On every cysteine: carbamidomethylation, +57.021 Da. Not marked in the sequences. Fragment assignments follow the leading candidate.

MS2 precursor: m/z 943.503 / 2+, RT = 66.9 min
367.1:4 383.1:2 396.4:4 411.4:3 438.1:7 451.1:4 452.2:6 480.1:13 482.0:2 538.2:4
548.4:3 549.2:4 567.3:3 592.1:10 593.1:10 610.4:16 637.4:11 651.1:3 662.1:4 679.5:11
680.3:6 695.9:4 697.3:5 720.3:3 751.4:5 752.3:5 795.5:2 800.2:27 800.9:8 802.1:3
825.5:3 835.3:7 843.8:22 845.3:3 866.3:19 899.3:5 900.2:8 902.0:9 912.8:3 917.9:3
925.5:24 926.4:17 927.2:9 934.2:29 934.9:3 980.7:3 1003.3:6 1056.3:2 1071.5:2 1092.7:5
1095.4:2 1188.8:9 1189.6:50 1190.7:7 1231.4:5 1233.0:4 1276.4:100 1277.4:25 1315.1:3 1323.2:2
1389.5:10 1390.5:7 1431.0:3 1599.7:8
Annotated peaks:
367.1 → b4-17
438.1 → y3
480.1 → b5-17
592.1 → b6-18
610.4 → b6
637.4 → y5
697.3 → b7
752.3 → y6
800.2 → y14^2
843.8 → y15^2
866.3 → y7
934.2 → parent-18^2
1189.6 → y10
1190.7 → y10 iso1
1276.4 → y11
1277.4 → y11 iso1
1389.5 → y12
1390.5 → y12 iso1
1599.7 → y14
Rank 1: QASPLISPLLNDQACPR[+6.0201]
Confidence: 0.99
Molecular formula: C74[13C]6H134N24O26S
Calculated mass: 1884.9823 Da
Intensity explained: 62%
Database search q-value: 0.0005
Protein match: FERM, ARHGEF and pleckstrin domain-containing protein 1 (Farp1, F8VPU2)
Position in protein: 510-526
Residues whose order the peaks leave open: Q1-A2, P4-L5, P8-L10, Q13-A14, C15-R17

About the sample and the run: The sample originates from Mus musculus. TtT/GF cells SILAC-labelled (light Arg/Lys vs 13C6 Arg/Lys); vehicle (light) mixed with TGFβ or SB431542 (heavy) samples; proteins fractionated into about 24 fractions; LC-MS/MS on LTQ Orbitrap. Experimental condition: strain: TtT/GF; material: cultured cells; silac mix: vehicle (light) and SB431542 TGFβ receptor I inhibitor (heavy); fraction: fraction 8. Protease for the digest: trypsin. Mass spectrometer: LTQ Orbitrap. Low-resolution MS/MS; allow 0.5 m/z on fragment masses.